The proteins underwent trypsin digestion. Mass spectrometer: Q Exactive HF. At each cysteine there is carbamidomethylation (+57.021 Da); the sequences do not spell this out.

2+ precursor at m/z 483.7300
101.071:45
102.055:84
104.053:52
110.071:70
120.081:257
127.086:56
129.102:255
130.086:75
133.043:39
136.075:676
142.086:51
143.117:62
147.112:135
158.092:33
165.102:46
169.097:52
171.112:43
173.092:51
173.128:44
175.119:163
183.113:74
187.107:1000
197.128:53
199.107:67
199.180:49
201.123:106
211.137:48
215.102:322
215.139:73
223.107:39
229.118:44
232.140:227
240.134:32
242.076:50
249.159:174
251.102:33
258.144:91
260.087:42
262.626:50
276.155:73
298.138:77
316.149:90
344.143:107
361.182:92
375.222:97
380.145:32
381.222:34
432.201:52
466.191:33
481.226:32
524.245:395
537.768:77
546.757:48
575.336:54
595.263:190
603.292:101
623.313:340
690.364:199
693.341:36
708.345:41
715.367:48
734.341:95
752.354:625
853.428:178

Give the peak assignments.
immonium E	102.055
immonium Y	136.075
y1-NH3	158.092
y1	175.119
a2	187.107
VE-CO internal	201.123
b2	215.102
VE internal	229.118
y2	232.140
y4 2+	262.626
a3	316.149
b3	344.143
y3	361.182
y4	524.245
y5	623.313
y6-H2O	734.341
y6	752.354

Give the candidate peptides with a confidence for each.
1. DVEVYEGR 99%